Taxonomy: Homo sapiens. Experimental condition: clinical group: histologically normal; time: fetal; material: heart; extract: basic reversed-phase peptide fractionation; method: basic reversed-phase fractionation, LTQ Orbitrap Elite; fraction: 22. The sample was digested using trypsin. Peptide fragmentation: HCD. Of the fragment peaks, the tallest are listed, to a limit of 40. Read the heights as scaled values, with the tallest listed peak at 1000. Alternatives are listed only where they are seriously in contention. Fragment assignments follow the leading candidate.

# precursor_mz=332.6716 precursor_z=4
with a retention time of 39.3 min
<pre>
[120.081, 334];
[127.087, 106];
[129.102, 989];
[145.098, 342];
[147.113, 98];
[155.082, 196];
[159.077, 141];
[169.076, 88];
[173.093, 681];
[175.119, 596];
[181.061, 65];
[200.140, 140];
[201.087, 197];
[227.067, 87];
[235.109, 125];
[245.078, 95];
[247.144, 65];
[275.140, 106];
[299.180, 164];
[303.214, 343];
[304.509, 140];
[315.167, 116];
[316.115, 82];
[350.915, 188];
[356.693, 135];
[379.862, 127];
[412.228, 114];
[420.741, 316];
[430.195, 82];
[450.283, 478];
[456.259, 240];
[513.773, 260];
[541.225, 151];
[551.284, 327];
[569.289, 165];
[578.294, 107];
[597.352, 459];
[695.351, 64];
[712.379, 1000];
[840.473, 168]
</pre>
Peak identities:
175.119	y1 +R
303.214	y2 +K
450.283	y3 +F
597.352	y4 +F
299.180	y4++
712.379	y5 +D
356.693	y5++
840.473	y6 +K
420.741	y6++
456.259	y7++ +A
304.509	y7+++
513.773	y8++ +D
578.294	y9++ +E
173.093	b2 +TA
695.351	y5-NH3
412.228	y6-NH3++
569.289	y9-H2O++
155.082	b2-H2O
145.098	a2
200.140	int(AK)
201.087	int(AE)
227.067	int(ED-H2O)
245.078	int(ED)
315.167	int(DAK)
316.115	int(AED)
430.195	int(DAKD)
120.081	Imm-F
Putative peptide: TAEDAKDFFKR (prob. 0.99)
Modifications: none; Chemical formula: C59H90N16O19; Monoisotopic mass: 1326.6568 Da; Error: +0.4 ppm; Backbone bonds with an ion: 9 of 10; Protein's organism: Homo sapiens